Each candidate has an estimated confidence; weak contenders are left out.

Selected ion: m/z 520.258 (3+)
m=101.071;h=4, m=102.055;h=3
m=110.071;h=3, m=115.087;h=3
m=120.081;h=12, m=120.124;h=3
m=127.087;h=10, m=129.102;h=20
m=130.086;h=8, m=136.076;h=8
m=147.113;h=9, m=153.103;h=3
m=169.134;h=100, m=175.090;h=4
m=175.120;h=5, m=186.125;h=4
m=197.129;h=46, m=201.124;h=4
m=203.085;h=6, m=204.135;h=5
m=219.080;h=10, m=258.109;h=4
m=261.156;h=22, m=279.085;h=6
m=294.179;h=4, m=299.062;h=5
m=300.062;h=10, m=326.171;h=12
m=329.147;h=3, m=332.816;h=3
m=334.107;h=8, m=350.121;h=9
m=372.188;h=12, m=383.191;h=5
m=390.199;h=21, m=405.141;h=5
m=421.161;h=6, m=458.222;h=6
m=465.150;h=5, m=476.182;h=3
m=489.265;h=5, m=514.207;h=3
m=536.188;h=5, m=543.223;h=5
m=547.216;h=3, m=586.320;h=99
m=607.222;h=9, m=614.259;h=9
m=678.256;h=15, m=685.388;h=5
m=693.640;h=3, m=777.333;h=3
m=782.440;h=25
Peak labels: y1 +K at 147.113, y2 +G at 204.135, y3 +G at 261.156, y4 +E at 390.199, y5 +V at 489.265, y6 +P at 586.320, y7 +V at 685.388, y8 +P at 782.440, b2 +AM at 203.085, b3 +M[Oxidation] at 350.121, b4 +A at 421.161, b5 +D at 536.188, b6 +A at 607.222, b7 +A at 678.256, b8 +V at 777.333, y1-H2O at 129.102, y1-NH3 at 130.086, y2-H2O at 186.125, y4-H2O at 372.188, b6-CH4SO at 543.223, b7-CH4SO at 614.259, a2 at 175.090, int. VP-CO at 169.134, int. VP at 197.129, int. M[Oxidation]A at 219.080, int. ADA at 258.109, int. MM[Oxidation] at 279.085, int. PVP at 294.179, int. PVE at 326.171, int. ADAA at 329.147, int. M[Oxidation]AD at 334.107, int. PVEG at 383.191, int. M[Oxidation]ADA at 405.141, int. MM[Oxidation]AD at 465.150, immonium E at 102.055
Ranking:
  AMM[Oxidation]ADAAVPVPVEGGK (confidence 55%)
  AM[Oxidation]MADAAVPVPVEGGK (confidence 45%)
From protein: DUF541 domain-containing protein (H16_A2977, Q0K7G8)
Position in protein: 202-217

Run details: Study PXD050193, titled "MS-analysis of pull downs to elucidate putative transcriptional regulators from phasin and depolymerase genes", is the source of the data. In terms of species, the sample is from Cupriavidus necator H16. Conditions of this sample: strain: Re2058/pCB113 (derived from H16); material: promoter pull-down eluate from crude protein extract; medium: mineral salts medium with canola oil and urea; treatment: promoter DNA pull-down. Cleaved with trypsin. Source instrument: Q Exactive HF. Where isotope peaks gave a fragment's charge, it was converted to its singly charged m/z.